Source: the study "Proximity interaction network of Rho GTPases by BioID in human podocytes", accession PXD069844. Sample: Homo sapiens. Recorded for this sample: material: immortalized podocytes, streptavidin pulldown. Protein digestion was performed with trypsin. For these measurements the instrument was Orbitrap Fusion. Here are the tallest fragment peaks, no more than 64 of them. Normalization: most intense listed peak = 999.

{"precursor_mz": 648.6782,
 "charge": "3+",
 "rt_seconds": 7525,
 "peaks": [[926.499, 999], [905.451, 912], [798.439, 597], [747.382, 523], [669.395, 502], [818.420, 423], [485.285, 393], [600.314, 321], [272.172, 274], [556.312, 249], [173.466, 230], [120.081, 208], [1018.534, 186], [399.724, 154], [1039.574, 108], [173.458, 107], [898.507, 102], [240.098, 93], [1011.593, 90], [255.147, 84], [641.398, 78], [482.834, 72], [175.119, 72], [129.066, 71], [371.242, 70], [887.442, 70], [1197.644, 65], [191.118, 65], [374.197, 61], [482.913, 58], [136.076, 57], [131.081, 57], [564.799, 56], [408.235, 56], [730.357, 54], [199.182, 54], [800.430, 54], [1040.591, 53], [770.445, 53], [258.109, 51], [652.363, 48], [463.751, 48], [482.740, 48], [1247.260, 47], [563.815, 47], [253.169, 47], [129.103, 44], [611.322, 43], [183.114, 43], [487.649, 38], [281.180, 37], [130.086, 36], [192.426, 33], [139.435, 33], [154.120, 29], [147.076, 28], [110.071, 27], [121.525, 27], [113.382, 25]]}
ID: VVLNK[Carboxymethyl]ADQIETQQLMR
How sure: 35%
Annotated peaks: 175.119: y(1) | 399.724: b(7)++ | 463.751: b(8)++ | 564.799: y(9)-H2O++ | 770.445: a(7) | 798.439: b(7) | 887.442: y(7)-H2O | 905.451: y(7) | 926.499: b(8) | 1018.534: y(8) | 1039.574: b(9)